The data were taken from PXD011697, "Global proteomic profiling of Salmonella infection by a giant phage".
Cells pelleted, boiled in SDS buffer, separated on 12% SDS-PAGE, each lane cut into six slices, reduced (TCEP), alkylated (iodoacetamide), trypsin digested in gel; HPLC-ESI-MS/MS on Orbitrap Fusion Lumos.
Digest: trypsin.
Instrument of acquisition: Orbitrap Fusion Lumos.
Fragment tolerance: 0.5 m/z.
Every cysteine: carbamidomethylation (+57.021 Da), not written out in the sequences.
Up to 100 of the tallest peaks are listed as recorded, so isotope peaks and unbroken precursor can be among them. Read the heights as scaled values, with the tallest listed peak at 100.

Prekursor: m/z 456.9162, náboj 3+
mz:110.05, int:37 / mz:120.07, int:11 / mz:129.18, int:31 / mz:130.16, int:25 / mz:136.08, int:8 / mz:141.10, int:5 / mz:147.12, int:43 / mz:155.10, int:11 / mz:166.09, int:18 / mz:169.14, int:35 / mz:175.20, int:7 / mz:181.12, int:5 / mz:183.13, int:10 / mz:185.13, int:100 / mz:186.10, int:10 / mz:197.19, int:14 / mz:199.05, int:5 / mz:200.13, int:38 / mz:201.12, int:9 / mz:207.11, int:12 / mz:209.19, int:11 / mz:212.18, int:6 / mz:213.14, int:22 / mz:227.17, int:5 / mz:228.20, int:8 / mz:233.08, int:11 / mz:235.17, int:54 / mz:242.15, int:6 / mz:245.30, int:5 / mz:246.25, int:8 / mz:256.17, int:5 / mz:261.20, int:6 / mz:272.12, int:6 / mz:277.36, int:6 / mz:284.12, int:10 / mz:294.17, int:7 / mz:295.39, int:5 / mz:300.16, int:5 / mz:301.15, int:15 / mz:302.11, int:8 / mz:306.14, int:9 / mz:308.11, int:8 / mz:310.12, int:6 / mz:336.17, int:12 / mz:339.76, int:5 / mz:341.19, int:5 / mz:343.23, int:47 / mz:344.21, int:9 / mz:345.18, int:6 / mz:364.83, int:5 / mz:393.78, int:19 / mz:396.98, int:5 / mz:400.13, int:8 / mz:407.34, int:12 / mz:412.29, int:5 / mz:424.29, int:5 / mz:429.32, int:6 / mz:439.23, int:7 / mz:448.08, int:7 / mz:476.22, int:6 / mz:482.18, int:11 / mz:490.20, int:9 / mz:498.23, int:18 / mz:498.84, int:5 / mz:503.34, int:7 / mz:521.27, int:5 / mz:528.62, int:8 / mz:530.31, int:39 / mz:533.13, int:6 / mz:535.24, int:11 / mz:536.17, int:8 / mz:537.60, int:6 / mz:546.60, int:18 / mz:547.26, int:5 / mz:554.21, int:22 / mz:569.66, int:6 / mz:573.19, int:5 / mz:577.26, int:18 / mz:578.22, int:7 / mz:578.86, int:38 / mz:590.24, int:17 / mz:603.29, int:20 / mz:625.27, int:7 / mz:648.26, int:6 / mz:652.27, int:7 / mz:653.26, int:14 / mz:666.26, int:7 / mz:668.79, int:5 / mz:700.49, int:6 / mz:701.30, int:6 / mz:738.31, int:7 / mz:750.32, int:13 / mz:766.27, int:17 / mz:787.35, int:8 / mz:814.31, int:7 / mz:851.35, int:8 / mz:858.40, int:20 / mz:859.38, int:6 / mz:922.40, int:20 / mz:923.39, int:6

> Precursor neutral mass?
That works out to 1367.727 Da: (m/z − 1.00728) × 3.

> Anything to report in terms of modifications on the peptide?
Yes, the peptide bears oxidation on M7.

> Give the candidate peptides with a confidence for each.
LVPHATM[Oxidation]PYPVK [99%]

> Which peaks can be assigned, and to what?
110.05 immonium H
136.08 immonium Y
147.12 y1
185.13 a2
213.14 b2
246.25 y2
301.15 b6-H2O 2+
343.23 y3
530.31 y9 2+
578.86 y10 2+
603.29 y5
750.32 y6
766.27 b7
851.35 y7
922.40 y8
923.39 y8 M+1

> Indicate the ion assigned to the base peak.
m/z: 185.13 | Ion: a2 | Description: the first 2 residues (LV), charge 1+, minus CO

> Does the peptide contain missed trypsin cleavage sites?
No missed sites.